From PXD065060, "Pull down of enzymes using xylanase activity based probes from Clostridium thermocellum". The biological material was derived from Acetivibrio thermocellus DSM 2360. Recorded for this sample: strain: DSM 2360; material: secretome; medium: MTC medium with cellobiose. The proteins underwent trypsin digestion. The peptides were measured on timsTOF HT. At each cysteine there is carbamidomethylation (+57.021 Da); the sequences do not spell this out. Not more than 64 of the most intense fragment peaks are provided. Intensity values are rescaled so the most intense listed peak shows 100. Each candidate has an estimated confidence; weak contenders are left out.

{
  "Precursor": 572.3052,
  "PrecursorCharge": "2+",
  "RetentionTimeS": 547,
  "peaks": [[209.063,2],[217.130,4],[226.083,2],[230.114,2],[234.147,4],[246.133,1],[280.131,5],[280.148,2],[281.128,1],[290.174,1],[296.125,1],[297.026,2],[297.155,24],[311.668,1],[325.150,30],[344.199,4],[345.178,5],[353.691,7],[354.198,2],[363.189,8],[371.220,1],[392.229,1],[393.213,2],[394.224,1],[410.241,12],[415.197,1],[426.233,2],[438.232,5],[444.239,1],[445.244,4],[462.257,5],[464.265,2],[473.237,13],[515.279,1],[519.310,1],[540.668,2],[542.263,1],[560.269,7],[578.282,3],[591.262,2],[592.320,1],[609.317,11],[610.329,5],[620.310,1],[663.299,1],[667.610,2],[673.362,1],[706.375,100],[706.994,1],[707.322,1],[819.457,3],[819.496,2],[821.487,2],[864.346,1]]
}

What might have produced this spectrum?
[Gln->pyro-Glu]-QNVIPFVESK
How sure: very strong
Other contenders: none found

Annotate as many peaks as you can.
b2+ 226.083; y2+ 234.147; a3+ 297.155; b3+ 325.150; internal-PFV 344.199; y3-H2O+ 345.178; y6++ 353.691; y3+ 363.189; y7++ 410.241; b4+ 438.232; y4-H2O+ 444.239; y4+ 462.257; internal-PFVE 473.237; internal-PFVES 560.269; y5+ 609.317; y6+ 706.375; y7+ 819.457

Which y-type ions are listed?
y2, y3, y4, y5, y6 and y7.